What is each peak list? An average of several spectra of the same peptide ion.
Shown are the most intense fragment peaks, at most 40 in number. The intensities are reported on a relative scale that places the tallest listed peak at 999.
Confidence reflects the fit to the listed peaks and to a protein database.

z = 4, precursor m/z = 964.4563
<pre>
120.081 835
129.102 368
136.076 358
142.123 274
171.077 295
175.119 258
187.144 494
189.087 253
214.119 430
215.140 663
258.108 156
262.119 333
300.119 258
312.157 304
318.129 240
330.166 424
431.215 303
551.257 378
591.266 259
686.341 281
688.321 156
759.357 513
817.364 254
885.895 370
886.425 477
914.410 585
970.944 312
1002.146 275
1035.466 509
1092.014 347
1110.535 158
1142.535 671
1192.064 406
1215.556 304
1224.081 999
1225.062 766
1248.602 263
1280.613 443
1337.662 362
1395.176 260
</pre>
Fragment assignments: 120.081 immonium F, 136.076 immonium Y, 171.077 int(TS-H2O), 175.119 y1, 187.144 a2, 189.087 int(TS), 214.119 int(NV), 215.140 b2, 300.119 int(TDT-H2O), 312.157 b3-H2O, 318.129 int(TDT), 330.166 b3, 431.215 b4, 551.257 y5, 686.341 b7-H2O, 688.321 y6, 759.357 y7, 817.364 y15 2+, 885.895 y16 2+, 914.410 y17 2+, 970.944 y18 2+, 1002.146 y27 3+, 1035.466 y19 2+, 1092.014 y20 2+, 1110.535 y21-CH4SO 2+, 1142.535 y21 2+, 1192.064 y22-CH4SO 2+, 1215.556 y22-NH3 2+, 1224.081 y22 2+, 1248.602 y23-CH4SO 2+, 1280.613 y23 2+
Ranked matches:
1. ITDTSSVFN(deam)TDLLYTIELGHGLNVAEC(cam)MAHSAM(ox)AR (confidence 99%)
PTMs: deamidation on N9, carbamidomethylation on C27 and oxidation on M33 | Calculated monoisotopic mass: 3853.7961 Da | Share of listed intensity explained: 79% | Cleavages seen: 17 of 34 | Protein match: Fumarate reductase flavoprotein subunit (frdA, P00363) | Organism: Escherichia coli | Order not shown by the fragments: I1-T2, S5-F8, N9-L12, G21-M28, S31-A34

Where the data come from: This one is from Escherichia coli. The peptide ions were fragmented by HCD.